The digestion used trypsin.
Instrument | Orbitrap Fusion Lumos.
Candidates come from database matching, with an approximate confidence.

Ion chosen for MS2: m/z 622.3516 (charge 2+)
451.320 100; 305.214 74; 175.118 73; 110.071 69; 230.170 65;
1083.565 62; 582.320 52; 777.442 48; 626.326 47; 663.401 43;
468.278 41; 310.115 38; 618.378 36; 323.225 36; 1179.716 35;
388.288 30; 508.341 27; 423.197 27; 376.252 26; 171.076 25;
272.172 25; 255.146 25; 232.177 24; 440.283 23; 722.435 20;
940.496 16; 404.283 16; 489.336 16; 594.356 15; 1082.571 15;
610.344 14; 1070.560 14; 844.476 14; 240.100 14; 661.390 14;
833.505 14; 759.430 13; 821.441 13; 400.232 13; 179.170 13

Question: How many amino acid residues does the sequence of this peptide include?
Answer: 8 amino acid residues.

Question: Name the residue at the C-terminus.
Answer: Residue: arginine (R).

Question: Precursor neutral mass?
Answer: Subtract 1.00728 from the m/z and multiply the result by 2: 1242.689 Da.

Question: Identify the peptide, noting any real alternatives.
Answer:
1. [TMTpro]-ALEPEQPR - firm, 99%

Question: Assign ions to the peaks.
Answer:
y1: 175.118
y2-NH3: 255.146
y2: 272.172
cleaved tag: 305.214
b1: 376.252
y3: 400.232
b2: 489.336
b3: 618.378
y5: 626.326
b5: 844.476

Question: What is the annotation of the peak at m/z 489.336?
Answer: That peak, m/z 489.336, is b2: the first 2 residues (AL), charge 1+.

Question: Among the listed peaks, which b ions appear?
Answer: b1, b2, b3 and b5.